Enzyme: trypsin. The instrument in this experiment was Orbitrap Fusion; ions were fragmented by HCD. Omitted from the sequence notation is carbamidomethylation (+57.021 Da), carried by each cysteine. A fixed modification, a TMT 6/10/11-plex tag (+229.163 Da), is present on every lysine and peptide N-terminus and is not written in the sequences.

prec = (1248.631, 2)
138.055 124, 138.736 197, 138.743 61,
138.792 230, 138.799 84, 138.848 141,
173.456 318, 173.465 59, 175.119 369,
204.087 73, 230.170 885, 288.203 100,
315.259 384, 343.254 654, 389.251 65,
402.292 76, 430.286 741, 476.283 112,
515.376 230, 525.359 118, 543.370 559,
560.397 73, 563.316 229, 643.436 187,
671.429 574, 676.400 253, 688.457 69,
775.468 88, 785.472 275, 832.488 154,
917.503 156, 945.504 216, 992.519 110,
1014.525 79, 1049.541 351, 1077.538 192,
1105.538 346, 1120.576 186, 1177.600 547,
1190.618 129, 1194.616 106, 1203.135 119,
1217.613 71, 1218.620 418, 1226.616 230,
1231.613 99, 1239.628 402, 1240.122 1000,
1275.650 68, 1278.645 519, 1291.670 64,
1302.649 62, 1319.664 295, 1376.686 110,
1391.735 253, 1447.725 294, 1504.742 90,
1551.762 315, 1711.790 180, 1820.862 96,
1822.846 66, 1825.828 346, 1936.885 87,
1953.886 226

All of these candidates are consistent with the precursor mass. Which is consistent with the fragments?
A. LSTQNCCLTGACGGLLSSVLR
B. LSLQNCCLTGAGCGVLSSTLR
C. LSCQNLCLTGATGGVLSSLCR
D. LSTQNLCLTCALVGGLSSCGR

Answer B: LSLQNCCLTGAGCGVLSSTLR. Matches (b and y ions) = 5 for A, 31 for B, 15 for C and 3 for D.

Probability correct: 99%
Assignments:
ion	m/z
y(1)	175.119
y(2)	288.203
y(3)	389.251
y(4)	476.283
y(5)	563.316
y(6)	676.400
y(7)	775.468
y(8)	832.488
y(9)	992.519
y(10)	1049.541
y(11)	1120.576
y(12)	1177.600
y(13)	1278.645
y(14)	1391.735
y(15)	1551.762
y(16)	1711.790
y(17)	1825.828
y(18)	1953.886
b(1)	343.254
b(2)	430.286
b(3)	543.370
b(4)	671.429
b(5)	785.472
b(6)	945.504
b(7)	1105.538
b(8)	1218.620
b(9)	1319.664
b(10)	1376.686
b(11)	1447.725
b(12)	1504.742
b(15)	1820.862
b(3)-H2O	525.359
b(9)-NH3	1302.649
a(1)	315.259
a(2)	402.292
a(3)	515.376
a(4)	643.436
a(6)	917.503
a(7)	1077.538
a(8)	1190.618
a(9)	1291.670
precursor-H2O++	1239.628
precursor-NH3++	1240.122
tag ion	230.170